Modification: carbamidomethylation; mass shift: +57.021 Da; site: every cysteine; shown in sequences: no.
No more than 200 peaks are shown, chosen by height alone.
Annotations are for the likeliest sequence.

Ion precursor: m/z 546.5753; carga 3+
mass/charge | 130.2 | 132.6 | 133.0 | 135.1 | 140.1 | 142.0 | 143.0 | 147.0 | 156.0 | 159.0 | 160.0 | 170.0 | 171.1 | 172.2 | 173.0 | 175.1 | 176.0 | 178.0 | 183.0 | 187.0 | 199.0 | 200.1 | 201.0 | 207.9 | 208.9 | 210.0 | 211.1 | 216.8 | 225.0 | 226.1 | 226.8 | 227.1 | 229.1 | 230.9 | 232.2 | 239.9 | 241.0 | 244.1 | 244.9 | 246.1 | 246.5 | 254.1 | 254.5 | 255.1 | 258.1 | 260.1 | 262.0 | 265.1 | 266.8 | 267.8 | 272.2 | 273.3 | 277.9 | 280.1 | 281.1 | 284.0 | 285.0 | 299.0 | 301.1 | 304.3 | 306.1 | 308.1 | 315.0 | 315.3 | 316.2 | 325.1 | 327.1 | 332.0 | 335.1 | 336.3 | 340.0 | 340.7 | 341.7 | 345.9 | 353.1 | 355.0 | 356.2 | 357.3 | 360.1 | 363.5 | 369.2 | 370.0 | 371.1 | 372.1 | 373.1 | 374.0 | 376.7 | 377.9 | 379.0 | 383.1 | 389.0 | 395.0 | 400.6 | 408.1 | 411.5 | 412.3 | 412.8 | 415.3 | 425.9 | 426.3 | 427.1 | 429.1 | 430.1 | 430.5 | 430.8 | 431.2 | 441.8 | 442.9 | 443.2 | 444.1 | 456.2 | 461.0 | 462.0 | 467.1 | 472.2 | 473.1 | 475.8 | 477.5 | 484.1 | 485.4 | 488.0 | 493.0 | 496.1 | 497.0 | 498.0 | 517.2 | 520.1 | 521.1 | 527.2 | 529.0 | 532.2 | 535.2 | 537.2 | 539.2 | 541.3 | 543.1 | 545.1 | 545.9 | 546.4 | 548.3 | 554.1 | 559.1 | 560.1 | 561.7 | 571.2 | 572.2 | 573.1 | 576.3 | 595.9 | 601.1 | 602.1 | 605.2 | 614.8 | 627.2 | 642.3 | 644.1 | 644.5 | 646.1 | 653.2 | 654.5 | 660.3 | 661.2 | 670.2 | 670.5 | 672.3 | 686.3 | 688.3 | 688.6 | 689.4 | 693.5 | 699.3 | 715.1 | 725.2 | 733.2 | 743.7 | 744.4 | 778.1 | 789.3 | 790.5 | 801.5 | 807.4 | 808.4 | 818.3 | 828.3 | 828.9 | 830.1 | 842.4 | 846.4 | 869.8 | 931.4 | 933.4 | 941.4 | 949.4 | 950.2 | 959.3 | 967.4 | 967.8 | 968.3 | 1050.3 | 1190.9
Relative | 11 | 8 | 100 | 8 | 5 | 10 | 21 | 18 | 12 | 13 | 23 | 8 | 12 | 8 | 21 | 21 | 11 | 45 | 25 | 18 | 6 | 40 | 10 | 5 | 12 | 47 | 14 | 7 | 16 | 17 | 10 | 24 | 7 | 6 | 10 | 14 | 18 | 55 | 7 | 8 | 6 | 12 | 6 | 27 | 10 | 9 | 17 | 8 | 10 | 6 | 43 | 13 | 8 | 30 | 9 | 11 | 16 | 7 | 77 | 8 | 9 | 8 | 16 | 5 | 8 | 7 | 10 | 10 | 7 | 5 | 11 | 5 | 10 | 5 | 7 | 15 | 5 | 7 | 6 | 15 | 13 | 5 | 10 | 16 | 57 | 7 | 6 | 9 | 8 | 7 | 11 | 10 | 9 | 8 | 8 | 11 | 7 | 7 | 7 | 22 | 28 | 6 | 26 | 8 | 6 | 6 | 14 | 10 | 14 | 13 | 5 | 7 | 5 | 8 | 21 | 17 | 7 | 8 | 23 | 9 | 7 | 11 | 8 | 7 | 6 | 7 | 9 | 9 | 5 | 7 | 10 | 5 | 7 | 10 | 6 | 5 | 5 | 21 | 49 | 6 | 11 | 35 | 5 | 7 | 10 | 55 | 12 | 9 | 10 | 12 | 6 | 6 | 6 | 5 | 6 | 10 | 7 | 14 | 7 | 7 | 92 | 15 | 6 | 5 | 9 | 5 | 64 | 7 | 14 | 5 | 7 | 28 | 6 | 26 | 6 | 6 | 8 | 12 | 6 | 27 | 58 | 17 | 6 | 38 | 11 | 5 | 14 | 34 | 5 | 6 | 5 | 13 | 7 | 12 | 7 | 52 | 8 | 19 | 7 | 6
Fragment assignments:
- y1, 147.0
- y2, 244.1
- y3, 301.1
- y4, 430.1
- y5, 559.1
- y5++, 280.1
- y6, 660.3
- y7, 807.4
- y8, 967.4
- y8++, 484.1
- b2, 200.1
- b3, 315.0
- b4, 443.2
- b5, 572.2
- y2-H2O, 226.1
- y2-NH3, 227.1
- y5-H2O, 541.3
- y6-H2O, 642.3
- y5 isotope, 560.1
- b5 isotope, 573.1
- y6 isotope, 661.2
- y7 isotope, 808.4
Top hit: AQDQEVCFTEEGPK 0.99
Molecular formula: C68H104N18O27S; Error: +0.1 ppm; Bond coverage: 12 of 13; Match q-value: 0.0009; Observed mass: 1636.704 Da

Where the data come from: The enzyme used for digestion was trypsin. Ions fragmented via HCD. The fragment scans are low resolution (about ±0.5 m/z).